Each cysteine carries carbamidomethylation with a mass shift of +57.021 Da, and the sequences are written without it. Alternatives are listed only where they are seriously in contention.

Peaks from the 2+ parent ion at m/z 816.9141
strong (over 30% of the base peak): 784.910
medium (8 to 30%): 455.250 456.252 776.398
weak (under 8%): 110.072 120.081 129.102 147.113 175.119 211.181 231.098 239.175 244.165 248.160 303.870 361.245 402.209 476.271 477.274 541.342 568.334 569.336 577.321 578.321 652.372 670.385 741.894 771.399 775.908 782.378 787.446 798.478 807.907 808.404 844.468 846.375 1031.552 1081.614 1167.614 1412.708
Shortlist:
- RFQLLEGPPESM(ox)GR	probable
PTMs: oxidation on M12
Chemical formula: C70H113N21O22S
Monoisotopic mass: 1631.8090 Da
Bond coverage: 4 of 13
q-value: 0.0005
Neutral mass: 1631.814 Da
Residues whose order the peaks leave open: R1-E6, P8-E10, S11-G13
Peaks accounted for: 120.081 = imm(F); 175.119 = y1+; 402.209 = y4-CH4SO+; 782.378 = y8-CH4SO+; 784.910 = precursor-CH4SO++; 787.446 = b6+; 807.907 = precursor-H2O++; 808.404 = precursor-NH3++; 844.468 = b7+; 846.375 = y8+; 1167.614 = b10+; 1412.708 = y13-CH4SO+

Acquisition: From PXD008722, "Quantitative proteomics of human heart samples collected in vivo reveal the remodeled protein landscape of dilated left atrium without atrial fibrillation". The biological material was derived from Homo sapiens. Sample details: material: right atrium biopsy; clinical group: mitral valve regurgitation; fraction: 10. Digested with trypsin. These are HCD spectra acquired on Q Exactive.